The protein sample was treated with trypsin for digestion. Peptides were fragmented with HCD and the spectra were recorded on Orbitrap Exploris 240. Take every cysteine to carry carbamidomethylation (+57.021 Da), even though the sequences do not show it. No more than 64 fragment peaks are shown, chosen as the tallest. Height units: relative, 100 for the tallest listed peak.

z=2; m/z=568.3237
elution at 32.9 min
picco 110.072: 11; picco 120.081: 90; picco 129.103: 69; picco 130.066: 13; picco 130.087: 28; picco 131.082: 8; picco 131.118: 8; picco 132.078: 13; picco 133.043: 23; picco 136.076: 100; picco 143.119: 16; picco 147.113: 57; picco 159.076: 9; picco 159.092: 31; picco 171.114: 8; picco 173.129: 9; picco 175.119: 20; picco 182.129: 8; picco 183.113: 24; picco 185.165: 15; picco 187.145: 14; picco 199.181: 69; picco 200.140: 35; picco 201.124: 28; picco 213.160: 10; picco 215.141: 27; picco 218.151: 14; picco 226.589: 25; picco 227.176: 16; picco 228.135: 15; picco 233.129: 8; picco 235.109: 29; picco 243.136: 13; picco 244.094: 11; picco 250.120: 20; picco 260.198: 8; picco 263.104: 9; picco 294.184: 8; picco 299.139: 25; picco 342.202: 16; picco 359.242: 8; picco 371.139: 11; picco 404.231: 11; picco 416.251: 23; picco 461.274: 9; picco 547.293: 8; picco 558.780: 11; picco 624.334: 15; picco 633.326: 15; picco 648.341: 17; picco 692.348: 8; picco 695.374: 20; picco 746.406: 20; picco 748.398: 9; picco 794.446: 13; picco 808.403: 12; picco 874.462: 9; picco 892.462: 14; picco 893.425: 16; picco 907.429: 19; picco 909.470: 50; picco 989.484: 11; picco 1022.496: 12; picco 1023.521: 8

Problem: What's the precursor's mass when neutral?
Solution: 1134.633 Da, where the mass equals 2 times (m/z − 1.00728).

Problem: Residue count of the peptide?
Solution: It has 11 residues.

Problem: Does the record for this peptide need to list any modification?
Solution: No.

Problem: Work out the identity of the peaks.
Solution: y1 = 147.11, y5 = 461.27, y6 = 624.33, y7 = 695.37, y8 = 794.45, y9 = 909.47, b2 = 227.18, b3 = 342.20, y1-H2O = 129.10, y1-NH3 = 130.09, a2 = 199.18, imm(Y) = 136.08

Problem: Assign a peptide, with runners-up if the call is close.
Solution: IIDVAYGASVK
Estimated confidence: 0.99
Other contenders: none close

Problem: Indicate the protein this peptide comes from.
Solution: (thale cress) hypothetical protein (AT9943_LOCUS17379, A0A7G2F5K2), residues 213 to 223; it is shared, with other genes numbering 6.

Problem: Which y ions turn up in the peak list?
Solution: y1, y5, y6, y7, y8 and y9.

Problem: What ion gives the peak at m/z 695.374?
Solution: m/z 695.374 corresponds to y7, i.e. the last 7 residues (AYGASVK), charge 1+.

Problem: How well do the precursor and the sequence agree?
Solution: With a calculated m/z of 568.3215, the error comes to +3.8 ppm.